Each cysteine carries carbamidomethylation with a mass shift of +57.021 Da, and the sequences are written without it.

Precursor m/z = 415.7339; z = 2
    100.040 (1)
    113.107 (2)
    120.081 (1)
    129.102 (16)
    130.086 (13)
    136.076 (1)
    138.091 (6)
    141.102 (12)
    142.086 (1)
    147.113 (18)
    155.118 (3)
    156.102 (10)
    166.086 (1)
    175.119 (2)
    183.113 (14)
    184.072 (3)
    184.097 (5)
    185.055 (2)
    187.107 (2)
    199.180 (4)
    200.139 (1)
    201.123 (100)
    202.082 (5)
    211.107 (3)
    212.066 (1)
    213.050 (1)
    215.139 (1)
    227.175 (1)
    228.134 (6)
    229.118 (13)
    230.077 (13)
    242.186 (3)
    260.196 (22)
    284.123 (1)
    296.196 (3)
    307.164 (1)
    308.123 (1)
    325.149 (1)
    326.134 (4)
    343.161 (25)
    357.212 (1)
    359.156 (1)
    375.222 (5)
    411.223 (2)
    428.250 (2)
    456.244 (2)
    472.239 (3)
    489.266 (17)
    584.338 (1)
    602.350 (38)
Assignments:
201.123 a2+
602.350 y5+
343.161 IND internal
260.196 y2+
147.113 y1+
489.266 y4+
129.102 y1-H2O+
230.077 ND internal
229.118 b2+
130.086 y1-NH3+
228.134 IN internal
375.222 y3+
202.082 ND-CO internal
199.180 LI-CO internal
211.107 b2-H2O+
472.239 y4-NH3+
242.186 y2-H2O+
428.250 a4+
456.244 b4+
227.175 LI internal
200.139 IN-CO internal
584.338 y5-H2O+
357.212 y3-H2O+
Call: DLINDLK (almost certain)
Theoretical neutral mass: 829.4545 Da
Intensity explained: 79%

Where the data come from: The biological source of the sample is Brugia malayi. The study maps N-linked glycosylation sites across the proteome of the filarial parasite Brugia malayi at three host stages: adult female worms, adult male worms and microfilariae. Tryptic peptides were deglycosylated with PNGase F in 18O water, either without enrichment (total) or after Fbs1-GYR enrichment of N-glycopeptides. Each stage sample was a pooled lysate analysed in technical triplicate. Recorded for this sample: material: microfilariae; time: microfilariae; treatment: PNGase F deglycosylation in 18O water; extract: total tryptic peptides (no enrichment). Proteins were proteolysed with trypsin. Fragment spectra were generated by HCD and measured on Q Exactive.